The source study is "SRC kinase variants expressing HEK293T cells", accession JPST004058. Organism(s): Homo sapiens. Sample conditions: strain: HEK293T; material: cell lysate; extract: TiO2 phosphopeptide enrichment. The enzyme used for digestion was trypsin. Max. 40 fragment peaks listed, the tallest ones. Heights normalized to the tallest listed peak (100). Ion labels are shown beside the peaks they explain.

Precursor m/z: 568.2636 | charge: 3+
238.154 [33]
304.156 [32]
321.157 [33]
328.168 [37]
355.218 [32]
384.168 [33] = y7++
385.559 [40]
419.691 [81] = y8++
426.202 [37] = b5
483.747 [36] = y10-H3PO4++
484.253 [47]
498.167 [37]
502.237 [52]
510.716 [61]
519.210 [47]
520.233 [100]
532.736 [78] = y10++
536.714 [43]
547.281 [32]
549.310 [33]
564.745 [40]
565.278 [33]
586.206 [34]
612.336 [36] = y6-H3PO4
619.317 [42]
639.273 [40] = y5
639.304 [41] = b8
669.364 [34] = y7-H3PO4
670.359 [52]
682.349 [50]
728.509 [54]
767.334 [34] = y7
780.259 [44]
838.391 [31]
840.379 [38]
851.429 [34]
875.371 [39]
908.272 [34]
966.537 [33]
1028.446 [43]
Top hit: GEPAAAAAPEAGAS[Phospho]PVEK (confidence 0.90)
Modified residues: phosphorylation on S14
Formula: C69H112N19O29P
Monoisotopic mass: 1701.7611 Da
Share of listed intensity explained: 26%
Backbone bonds with an ion: 5 of 17
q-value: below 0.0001
Measured neutral mass: 1701.769 Da
Order not fixed by the main ion series: G1-A5, P9-E10, G12-A13, S14-K18